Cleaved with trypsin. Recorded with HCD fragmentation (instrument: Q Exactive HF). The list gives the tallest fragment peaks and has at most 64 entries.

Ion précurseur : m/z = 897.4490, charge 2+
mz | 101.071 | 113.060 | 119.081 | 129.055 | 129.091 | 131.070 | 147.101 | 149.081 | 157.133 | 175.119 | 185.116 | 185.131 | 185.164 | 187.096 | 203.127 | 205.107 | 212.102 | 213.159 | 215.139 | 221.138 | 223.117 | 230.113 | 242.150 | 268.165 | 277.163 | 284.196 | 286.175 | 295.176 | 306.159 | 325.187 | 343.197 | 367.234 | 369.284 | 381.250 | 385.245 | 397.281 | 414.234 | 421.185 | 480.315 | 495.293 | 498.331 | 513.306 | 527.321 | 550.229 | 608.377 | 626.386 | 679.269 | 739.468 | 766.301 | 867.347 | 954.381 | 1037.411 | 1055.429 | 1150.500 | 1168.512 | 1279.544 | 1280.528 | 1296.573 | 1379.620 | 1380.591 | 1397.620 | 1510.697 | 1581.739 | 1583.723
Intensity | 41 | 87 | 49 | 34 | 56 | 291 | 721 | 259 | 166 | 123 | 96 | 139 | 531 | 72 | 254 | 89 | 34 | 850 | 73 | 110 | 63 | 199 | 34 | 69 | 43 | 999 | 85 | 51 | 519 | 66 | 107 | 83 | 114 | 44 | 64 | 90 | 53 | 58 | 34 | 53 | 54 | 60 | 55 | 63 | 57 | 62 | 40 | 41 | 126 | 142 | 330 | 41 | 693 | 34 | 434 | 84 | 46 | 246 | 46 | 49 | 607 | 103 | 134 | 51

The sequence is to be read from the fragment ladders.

With a charge of 2+, the precursor at m/z 897.4490 amounts to 1792.883 Da as a neutral molecule.

y series, C-terminal end first, starting from the mass of water plus a proton (19.018):
y1 175.119: +156.101 = R
y2 306.159: +131.040 = M
y3 421.185: +115.026 = D
y4 550.229: +129.044 = E
y5 679.269: +129.040 = E
y6 766.301: +87.032 = S
y7 867.347: +101.046 = T
y8 954.381: +87.034 = S
y9 1055.429: +101.048 = T
y10 1168.512: +113.083 = L/I
y11 1296.573: +128.061 = Q
y12 1397.620: +101.047 = T
y13 1510.697: +113.077 = L/I
y14 1581.739: +71.042 = A
Last y ion to MH+: 212.15 = possibly L/I + V

b ladder, read from the N-terminal end, beginning with a proton (1.007):
b2 213.159: +212.152 = possibly L/I + V
b3 284.196: +71.037 = A
b4 397.281: +113.085 = L/I
b5 498.331: +101.050 = T
b6 626.386: +128.055 = Q
b7 739.468: +113.082 = L/I

What the steps support is [212.152 Da]ALTQLTSTSEEDMR; they leave the rest open. I and L are not distinguished.

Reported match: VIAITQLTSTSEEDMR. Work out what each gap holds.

212.152 Da is VI, whose residues add up to 212.152.
The whole peptide comes to 1792.888 Da, against 1792.883 measured.

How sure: 0.99
Fragment annotation:
- y1, 175.119
- y2, 306.159
- y3, 421.185
- y4, 550.229
- y5, 679.269
- y6, 766.301
- y7, 867.347
- y8, 954.381
- y9, 1055.429
- y10, 1168.512
- y11, 1296.573
- y12, 1397.620
- y13, 1510.697
- y14, 1581.739
- b2, 213.159
- b3, 284.196
- b4, 397.281
- b5, 498.331
- b6, 626.386
- b7, 739.468
- y9-H2O, 1037.411
- y10-H2O, 1150.500
- y11-NH3, 1279.544
- y12-H2O, 1379.620
- y12-NH3, 1380.591
- b5-H2O, 480.315
- b6-H2O, 608.377
- a2, 185.164
- a4, 369.284
- internal-TQ-H2O, 212.102
- internal-IT, 215.139
- internal-TQ, 230.113
- internal-QL, 242.150
- internal-AIT-H2O, 268.165
- internal-AIT, 286.175
- internal-ITQ-H2O, 325.187
- internal-ITQ, 343.197
- internal-AITQ, 414.234
- immonium Q, 101.071